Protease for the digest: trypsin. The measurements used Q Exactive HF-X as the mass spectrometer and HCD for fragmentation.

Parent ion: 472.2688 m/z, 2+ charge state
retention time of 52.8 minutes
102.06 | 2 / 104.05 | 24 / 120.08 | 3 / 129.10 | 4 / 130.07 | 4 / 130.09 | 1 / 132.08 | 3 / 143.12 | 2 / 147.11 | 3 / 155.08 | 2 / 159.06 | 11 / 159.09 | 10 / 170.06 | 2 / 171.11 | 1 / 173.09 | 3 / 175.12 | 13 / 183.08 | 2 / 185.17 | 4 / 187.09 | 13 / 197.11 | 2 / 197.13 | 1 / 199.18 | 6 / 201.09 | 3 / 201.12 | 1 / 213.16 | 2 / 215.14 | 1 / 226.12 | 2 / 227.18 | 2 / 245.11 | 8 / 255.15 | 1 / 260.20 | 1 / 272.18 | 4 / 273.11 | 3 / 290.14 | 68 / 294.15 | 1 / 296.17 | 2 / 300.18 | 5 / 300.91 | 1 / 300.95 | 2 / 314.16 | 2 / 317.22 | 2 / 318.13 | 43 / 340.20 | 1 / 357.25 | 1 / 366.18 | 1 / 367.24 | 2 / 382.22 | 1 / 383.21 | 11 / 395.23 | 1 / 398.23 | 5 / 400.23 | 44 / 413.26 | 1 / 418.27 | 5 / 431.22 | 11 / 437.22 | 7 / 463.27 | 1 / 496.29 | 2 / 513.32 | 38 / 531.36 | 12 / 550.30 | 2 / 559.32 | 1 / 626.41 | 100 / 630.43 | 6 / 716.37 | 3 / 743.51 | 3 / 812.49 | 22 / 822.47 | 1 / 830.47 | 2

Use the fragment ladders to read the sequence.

With m/z 472.2688 and charge 2+, the precursor has a neutral mass of 942.523 Da.

The y series goes from the C-terminus, and its starting value is water plus a proton (19.018):
y1 175.12: +156.10 = R
y3 400.23: +225.11 = a gap that could be P + Q
y4 513.32: +113.09 = L/I
y5 626.41: +113.09 = L/I
y6 812.49: +186.08 = W
Beyond the last y ion, up to the whole peptide (MH+): 131.04 = M

Series: b; read from: N-terminus; start: a proton (1.007):
b2 318.13: +317.12 = a gap that could be M + W
b3 431.22: +113.09 = L/I

Partial sequence: MWLL{225.11}R. Any L could be I.

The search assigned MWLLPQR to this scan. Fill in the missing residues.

225.11: PQ, 225.111 by calculation
Calculated mass 942.511 Da; observed 942.523 Da.

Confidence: 0.99
Annotation: y1 (175.12), y3 (400.23), y4 (513.32), y5 (626.41), y6 (812.49), b2 (318.13), b3 (431.22), y3-H2O (382.22), y3-NH3 (383.21), y4-NH3 (496.29), y6-NH3²⁺ (398.23), a2 (290.14), parent-H2O²⁺ (463.27), int. LL-CO (199.18), int. PQ (226.12), int. LL (227.18), int. WL-CO (272.18), int. WL (300.18), int. WLL (413.26), imm M (104.05), imm W (159.09)